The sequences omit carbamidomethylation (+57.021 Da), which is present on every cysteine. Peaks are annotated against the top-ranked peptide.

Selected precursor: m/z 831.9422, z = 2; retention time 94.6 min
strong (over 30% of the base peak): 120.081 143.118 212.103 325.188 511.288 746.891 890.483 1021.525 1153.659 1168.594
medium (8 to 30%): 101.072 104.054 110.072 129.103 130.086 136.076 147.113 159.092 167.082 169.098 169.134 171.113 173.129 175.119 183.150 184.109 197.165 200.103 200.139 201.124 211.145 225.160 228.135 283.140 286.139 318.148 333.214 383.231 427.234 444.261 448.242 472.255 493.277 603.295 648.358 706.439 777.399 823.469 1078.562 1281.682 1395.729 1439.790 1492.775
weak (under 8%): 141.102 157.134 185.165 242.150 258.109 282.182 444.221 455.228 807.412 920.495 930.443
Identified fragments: imm M 104.054, imm F 120.081, y(1)-H2O+ 129.103, y(1)-NH3+ 130.086, a(2)+ 143.118, y(1)+ 147.113, b(2)+ 171.113, PNL internal 325.188, y(3)+ 333.214, y(4)+ 448.242, PNLF internal 472.255, PNLFM internal 603.295, y(6)+ 648.358, y(13)++ 746.891, y(7)+ 777.399, y(8)+ 890.483, y(9)+ 1021.525, y(10)+ 1168.594, y(11)+ 1281.682, y(12)+ 1395.729, y(13)+ 1492.775
Sequence: AVPNLFMLETVDSVK
Assignment confidence: almost certain
Calculated monoisotopic mass: 1661.8698 Da; Precursor error: +0.0 ppm; Matched intensity: 46%; Protein match: Pyridoxal phosphate homeostasis protein (PLPBP, O94903); Protein's organism: Homo sapiens; Stretches of unproven order: A1-V2, T10-V11, S13-V14

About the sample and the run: The sample was prepared from Homo sapiens. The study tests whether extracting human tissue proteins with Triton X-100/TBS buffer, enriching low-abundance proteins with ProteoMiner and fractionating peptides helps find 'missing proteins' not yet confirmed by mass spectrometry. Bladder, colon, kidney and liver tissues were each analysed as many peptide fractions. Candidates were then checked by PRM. Sample details: material: bladder tissue; method: LC-MS/MS, Q Exactive HF. The data were collected using HCD fragmentation.